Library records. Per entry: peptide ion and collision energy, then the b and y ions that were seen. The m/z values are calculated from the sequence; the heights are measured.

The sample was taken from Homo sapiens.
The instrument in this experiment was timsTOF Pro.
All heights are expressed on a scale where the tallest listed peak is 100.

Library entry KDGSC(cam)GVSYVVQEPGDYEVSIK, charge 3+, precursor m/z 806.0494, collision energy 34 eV
347.229,23% y3+;
369.705,25% y6++;
388.183,22% b4+;
446.297,35% y4+;
504.256,100% y9++;
527.237,18% b10++;
548.213,22% b5+;
568.777,17% y10++;
575.340,10% y5+;
576.771,40% b11++;
605.235,19% b6+;
632.806,24% y11++;
640.801,27% b12++;
704.303,12% b7+;
705.322,48% b13++;
738.403,20% y6+;
791.335,31% b8+;
813.406,18% y14++;
853.430,11% y7+;
910.452,19% y8+;
954.399,38% b9+;
1007.504,46% y9+;
1035.460,30% b19++;
1053.467,44% b10+;
1135.518,13% b21++;
1136.547,15% y10+;
1152.535,24% b11+;
1264.606,21% y11+;
1280.594,18% b12+;
1409.637,16% b13+

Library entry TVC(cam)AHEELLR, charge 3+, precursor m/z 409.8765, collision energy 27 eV
288.203,52% y2+;
398.719,45% y6++;
401.287,29% y3+;
434.238,55% y7++;
514.253,84% y8++;
530.330,31% y4+;
659.372,100% y5+;
796.431,36% y6+;
867.468,40% y7+;
1027.499,27% y8+

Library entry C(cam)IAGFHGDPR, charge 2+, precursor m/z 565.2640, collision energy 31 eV
272.172,58% y2+;
402.181,70% b4+;
444.220,63% y4+;
549.249,54% b5+;
686.308,77% b6+;
728.347,73% y6+;
785.369,42% y7+;
856.406,62% y8+;
858.356,100% b8+

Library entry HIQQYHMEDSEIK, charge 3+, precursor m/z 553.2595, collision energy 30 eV
251.150,37% b2+;
379.209,51% b3+;
404.198,60% b6++;
469.719,53% b7++;
507.267,88% b4+;
591.753,37% b9++;
635.269,53% b10++;
670.331,28% b5+;
699.791,100% b11++;
720.341,31% y6+;
807.390,30% b6+;
851.382,73% y7+;
938.430,46% b7+;
988.440,31% y8+

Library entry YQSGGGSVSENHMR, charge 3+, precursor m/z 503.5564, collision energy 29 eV
557.261,50% y4+;
565.754,89% y11++;
609.270,100% y12++;
686.304,62% y5+;
773.336,86% y6+;
959.436,69% y8+

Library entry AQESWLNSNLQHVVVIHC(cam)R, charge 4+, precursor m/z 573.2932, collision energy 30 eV
472.209,33% y3+;
510.282,41% y8++;
574.311,62% y9++;
585.293,69% y4+;
684.361,47% y5+;
687.875,75% y11++;
704.834,56% b12++;
715.341,83% b6+;
731.391,59% y12++;
783.429,91% y6+;
788.412,75% y13++;
844.954,100% y14++;
882.498,55% y7+;
1019.557,50% y8+;
1147.615,33% y9+

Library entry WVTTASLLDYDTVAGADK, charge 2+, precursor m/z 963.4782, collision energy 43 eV
286.155,56% b2+;
333.177,100% y3+;
387.203,35% b3+;
390.198,90% y4+;
461.235,57% y5+;
559.287,45% b5+;
560.304,37% y6+;
646.320,46% b6+;
661.352,31% y7+;
759.404,72% b7+;
776.378,42% y8+;
872.488,39% b8+;
939.442,40% y9+;
1054.469,33% y10+;
1167.553,24% y11+;
1265.605,72% b11+;
1280.637,23% y12+;
1367.669,27% y13+;
1438.706,47% y14+;
1539.754,10% y15+;
1640.801,21% y16+